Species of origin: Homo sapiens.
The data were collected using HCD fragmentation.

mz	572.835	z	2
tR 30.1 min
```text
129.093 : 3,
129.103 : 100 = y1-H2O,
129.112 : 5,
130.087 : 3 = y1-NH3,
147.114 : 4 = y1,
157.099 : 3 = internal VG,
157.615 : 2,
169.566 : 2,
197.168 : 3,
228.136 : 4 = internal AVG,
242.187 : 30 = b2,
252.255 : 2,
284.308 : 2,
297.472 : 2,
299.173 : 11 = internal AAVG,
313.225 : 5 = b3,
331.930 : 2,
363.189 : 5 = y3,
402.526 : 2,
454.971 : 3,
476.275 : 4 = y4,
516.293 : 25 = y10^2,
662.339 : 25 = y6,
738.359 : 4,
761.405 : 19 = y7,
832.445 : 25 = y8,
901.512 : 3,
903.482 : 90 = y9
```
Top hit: LKAAVGELSEK
Reliability: firm, 99%
Elemental formula: C50H89N13O17
Precursor neutral mass: 1143.655 Da